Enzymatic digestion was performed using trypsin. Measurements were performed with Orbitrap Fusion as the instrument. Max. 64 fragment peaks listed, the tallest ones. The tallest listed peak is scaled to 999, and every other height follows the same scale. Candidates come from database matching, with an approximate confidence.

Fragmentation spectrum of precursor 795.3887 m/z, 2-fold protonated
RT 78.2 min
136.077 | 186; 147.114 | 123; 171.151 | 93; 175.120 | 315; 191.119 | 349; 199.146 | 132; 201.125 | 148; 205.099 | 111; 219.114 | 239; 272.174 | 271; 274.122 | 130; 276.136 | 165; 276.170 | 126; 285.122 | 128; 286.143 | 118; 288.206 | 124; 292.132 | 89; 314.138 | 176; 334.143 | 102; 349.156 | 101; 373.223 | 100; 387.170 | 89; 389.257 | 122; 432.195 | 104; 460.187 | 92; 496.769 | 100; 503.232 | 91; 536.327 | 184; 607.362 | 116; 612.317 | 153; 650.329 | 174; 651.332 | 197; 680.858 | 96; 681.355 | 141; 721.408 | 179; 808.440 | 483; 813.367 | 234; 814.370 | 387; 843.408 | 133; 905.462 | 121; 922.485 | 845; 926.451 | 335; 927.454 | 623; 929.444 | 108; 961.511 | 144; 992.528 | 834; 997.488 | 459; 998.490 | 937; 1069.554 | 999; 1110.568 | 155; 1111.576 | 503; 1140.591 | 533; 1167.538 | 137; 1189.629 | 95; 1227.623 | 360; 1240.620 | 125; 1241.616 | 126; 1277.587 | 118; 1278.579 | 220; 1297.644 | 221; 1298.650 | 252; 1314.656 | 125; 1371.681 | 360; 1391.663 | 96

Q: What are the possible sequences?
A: AFGSSAFNSNAFLTR [very strong]

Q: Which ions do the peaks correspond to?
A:
175.120,y1
276.170,y2
389.257,y3
536.327,y4
607.362,y5
721.408,y6
808.440,y7
922.485,y8
1069.554,y9
1140.591,y10
1227.623,y11
1314.656,y12
1371.681,y13
219.114,b2
276.136,b3
905.462,y8-NH3
1297.644,y12-NH3
432.195,b5-H2O
503.232,b6-H2O
191.119,a2
274.122,internal FGS-H2O
292.132,internal FGS
349.156,internal FNS
387.170,internal NSNA
1298.650,y12-NH3 13C

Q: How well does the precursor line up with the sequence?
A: Computed m/z 795.3890, giving -0.4 ppm error.

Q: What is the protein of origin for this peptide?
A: Ran GTPase-activating protein 1 (RANGAP1, A0A4X1VX13), residues 649 to 663.